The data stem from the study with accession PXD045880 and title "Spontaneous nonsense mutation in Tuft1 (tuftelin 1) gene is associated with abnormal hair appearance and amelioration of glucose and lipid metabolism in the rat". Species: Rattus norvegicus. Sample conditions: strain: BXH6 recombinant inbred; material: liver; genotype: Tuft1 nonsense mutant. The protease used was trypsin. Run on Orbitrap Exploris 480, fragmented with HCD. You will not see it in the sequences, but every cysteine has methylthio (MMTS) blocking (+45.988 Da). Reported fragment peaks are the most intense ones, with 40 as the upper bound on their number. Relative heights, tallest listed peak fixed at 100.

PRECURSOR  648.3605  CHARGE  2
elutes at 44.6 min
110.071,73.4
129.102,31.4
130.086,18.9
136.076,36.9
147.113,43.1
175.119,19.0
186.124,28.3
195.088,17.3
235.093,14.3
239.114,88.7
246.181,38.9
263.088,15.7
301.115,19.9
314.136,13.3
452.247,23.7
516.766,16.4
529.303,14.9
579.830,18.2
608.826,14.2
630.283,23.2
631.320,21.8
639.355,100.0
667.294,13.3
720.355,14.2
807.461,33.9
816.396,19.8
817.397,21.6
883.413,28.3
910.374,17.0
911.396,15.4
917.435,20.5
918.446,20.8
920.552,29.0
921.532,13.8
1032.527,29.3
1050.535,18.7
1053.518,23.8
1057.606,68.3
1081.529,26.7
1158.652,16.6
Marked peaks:
- 110.071: immonium H
- 129.102: y1-H2O
- 130.086: y1-NH3
- 147.113: y1
- 239.114: b2
- 246.181: y2
- 452.247: b8-H2O++
- 516.766: b9-H2O++
- 529.303: y9++
- 579.830: y10++
- 639.355: p-H2O++
- 807.461: y7
- 920.552: y8
- 1032.527: b9-H2O
- 1050.535: b9
- 1057.606: y9
- 1158.652: y10
Putative IDs:
1. HTHLFALTEVK (99%)
Modified residues: none; Calculated mass: 1294.7034 Da; Explained intensity: 59%; Bonds covered: 6 of 10; Stretches of unproven order: F5-E9